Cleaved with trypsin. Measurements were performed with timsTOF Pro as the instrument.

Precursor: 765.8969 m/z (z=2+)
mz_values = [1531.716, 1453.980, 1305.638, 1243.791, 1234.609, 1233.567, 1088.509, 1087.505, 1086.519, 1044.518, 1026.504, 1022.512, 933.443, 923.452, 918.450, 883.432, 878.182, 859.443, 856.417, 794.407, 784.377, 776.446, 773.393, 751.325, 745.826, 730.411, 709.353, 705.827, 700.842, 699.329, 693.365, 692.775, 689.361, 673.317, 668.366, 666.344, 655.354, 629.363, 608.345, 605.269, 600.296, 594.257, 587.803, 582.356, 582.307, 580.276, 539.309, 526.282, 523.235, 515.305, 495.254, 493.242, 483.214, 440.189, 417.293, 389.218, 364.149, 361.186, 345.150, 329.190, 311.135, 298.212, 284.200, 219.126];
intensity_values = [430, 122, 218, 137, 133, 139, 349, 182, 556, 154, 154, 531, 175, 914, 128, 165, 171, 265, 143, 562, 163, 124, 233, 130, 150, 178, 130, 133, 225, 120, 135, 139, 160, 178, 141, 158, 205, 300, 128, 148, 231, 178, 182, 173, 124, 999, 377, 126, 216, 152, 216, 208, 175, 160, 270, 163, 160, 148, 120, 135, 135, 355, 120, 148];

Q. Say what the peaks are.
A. y4 = 493.242, y5 = 580.276, y6 = 693.365, y7 = 794.407, y8 = 923.452, y9 = 1086.519, y10 = 1233.567, y12^2 = 709.353, b3 = 298.212, b5 = 608.345, y6-CH4SO = 629.363, y7-CH4SO = 730.411, y9-CH4SO = 1022.512, y12-NH3^2 = 700.842

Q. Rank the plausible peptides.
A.
  LLAFYETISQAM[Oxidation]K [99%]

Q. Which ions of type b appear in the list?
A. b3 and b5.

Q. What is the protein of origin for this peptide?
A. Apolipoprotein A-I-1 (O57523, Oncorhynchus mykiss), residues 249 to 261 (shared; other genes: 2).